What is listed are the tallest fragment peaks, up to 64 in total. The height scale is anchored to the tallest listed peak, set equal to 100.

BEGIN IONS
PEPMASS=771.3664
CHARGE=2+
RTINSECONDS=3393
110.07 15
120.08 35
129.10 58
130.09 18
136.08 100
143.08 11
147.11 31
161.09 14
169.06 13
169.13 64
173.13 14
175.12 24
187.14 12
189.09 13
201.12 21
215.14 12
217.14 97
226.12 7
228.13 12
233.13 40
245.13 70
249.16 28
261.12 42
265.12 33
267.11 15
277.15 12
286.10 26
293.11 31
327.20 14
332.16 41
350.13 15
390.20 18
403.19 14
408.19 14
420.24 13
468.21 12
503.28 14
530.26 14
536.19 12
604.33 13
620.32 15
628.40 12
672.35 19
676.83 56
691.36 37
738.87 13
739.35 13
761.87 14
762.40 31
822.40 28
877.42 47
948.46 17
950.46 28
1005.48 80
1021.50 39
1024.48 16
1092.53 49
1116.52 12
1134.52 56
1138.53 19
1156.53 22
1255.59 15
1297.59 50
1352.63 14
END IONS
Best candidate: IMYEGADASTLNEK
P(correct): 0.90
Formula: C65H104N16O25S | Theoretical neutral mass: 1540.7079 Da | Bonds covered: 11 of 13 | Residues whose order the peaks leave open: I1-M2, N12-E13
Identified fragments: 129.10 -> y1-18, 130.09 -> y1-17, 136.08 -> imm Y, 147.11 -> y1, 187.14 -> internal TL-28, 215.14 -> internal TL, 217.14 -> a2, 228.13 -> internal LN, 245.13 -> b2, 265.12 -> internal YE-28, 293.11 -> internal YE, 350.13 -> internal YEG, 390.20 -> y3, 408.19 -> b3, 503.28 -> y4, 604.33 -> y5, 691.36 -> y6, 762.40 -> y7, 877.42 -> y8, 948.46 -> y9, 1005.48 -> y10, 1116.52 -> y11-18, 1134.52 -> y11, 1297.59 -> y12
Apparently also in the isolation window: STPYAAQMAAETATK/2 at m/z 770.87, with 189.09 -> b2, 822.40 -> y8, 950.46 -> y9, 1021.50 -> y10, 1092.53 -> y11, 1255.59 -> y12

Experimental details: Cleaved with trypsin.